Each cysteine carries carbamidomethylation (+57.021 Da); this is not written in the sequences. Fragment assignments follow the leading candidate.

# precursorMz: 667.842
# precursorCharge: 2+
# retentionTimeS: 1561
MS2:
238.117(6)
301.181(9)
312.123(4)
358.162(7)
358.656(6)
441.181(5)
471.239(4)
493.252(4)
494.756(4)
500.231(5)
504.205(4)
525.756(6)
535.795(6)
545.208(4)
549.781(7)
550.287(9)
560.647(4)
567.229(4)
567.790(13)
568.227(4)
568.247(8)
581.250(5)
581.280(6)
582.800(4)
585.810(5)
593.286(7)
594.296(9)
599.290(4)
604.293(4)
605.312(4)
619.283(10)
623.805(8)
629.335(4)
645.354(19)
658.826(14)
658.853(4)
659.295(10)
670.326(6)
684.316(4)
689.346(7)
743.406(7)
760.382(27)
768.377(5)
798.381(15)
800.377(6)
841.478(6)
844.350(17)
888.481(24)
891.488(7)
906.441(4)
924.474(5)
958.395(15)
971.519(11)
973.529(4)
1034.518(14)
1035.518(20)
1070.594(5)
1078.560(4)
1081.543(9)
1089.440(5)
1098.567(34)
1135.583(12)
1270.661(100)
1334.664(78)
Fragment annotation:
  301.181 y3
  629.335 y6
  841.478 y8
  1098.567 y10
  549.781 y10++
  593.286 b5
  906.441 b8
  1034.518 b9
  1081.543 y10-NH3
  658.853 precursor-H2O++
  550.287 y10++ M+1
Best candidate: HVPCVLEAQPGK (0.90)
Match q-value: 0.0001 | Precursor neutral mass: 1333.669 Da | Order not shown by the fragments: H1-V2, P3-C4, E7-A8, P10-K12

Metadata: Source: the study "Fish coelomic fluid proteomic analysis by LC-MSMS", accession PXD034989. Whole fluids stacked on NuPAGE gel and in-gel trypsin digested; HPLC fractions digested in solution. nanoLC on Aurora C18 column with 120 min (fluids) or 40 min (fractions) gradient, timsTOF Pro PASEF DDA. Protein digestion was performed with trypsin. Data acquired on timsTOF Pro.